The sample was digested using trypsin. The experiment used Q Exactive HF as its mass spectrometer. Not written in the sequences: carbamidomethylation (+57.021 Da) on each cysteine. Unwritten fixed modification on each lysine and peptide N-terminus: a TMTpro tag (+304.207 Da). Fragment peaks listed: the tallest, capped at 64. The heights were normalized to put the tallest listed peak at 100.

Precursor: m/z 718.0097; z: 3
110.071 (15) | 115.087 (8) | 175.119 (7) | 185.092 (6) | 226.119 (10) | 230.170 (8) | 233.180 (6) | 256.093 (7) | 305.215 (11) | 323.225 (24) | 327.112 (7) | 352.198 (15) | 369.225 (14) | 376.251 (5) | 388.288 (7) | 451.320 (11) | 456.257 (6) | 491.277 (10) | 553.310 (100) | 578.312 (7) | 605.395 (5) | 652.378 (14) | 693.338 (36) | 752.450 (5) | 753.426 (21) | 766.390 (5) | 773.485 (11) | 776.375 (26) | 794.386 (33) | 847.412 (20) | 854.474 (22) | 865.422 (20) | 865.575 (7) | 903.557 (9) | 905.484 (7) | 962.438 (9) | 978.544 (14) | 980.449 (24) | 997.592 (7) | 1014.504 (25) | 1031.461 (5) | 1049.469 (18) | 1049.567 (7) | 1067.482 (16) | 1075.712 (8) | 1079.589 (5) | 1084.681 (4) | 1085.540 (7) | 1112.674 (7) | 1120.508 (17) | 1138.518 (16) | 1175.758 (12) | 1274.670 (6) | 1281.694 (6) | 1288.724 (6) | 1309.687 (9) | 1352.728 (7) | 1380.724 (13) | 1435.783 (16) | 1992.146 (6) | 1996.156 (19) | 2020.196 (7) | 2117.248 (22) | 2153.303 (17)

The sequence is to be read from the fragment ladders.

Neutral mass 2151.007 Da (precursor m/z 718.0097, 3+).

y series, read from the C-terminus, beginning at water plus a proton (19.018):
y1 175.119: +156.101 = R
y3 369.225: +194.106 = a gap consistent with P + P
y4 456.257: +87.032 = S
y5 553.310: +97.053 = P
y6 652.378: +99.068 = V
y7 753.426: +101.048 = T
y8 854.474: +101.048 = T
y9 1014.504: +160.030 = C(+57.02)
y10 1085.540: +71.036 = A
MH+ exceeds the last y ion by 1066.47, corresponding to residues left unassigned

b ladder (N-terminus first), start = proton (1.007):
b1 376.251: +375.244 = A with the terminal +304.21
b2 491.277: +115.026 = D
b3 578.312: +87.035 = S
b4 693.338: +115.026 = D
b5 794.386: +101.048 = T
b6 865.422: +71.036 = A
b7 980.449: +115.027 = D
b8 1067.482: +87.033 = S
b9 1138.518: +71.036 = A

Result: ADSDTADSACTTVPS[194.106]R, incomplete where a mass is shown.

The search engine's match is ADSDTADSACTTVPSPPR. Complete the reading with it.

194.106 = PP (calculated 194.106)
Its calculated mass is 2151.007 Da, and the precursor gives 2151.007.

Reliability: almost certain
Peak annotations: y5 = 553.310, b4 = 693.338, b5 = 794.386, b5-18 = 776.375, y9 = 1014.504, b7 = 980.449, y8 = 854.474, y7 = 753.426, b6-18 = 847.412, b6 = 865.422, b8-18 = 1049.469, b9-18 = 1120.508, b9 = 1138.518, b8 = 1067.482, y3-17 = 352.198, y3 = 369.225, y6 = 652.378, tag ion = 305.215, b2 = 491.277, b7-18 = 962.438, y10 = 1085.540, b3 = 578.312, y1 = 175.119, int PS = 185.092, y4 = 456.257, a5 = 766.390, b1 = 376.251
Likely co-fragmented peptide: YRPEAQPYAPAGPK (3+, m/z 718.40): y1 = 451.320, y3 = 605.395, y5 = 773.485, b6 = 1049.567, b8 = 1309.687, b9 = 1380.724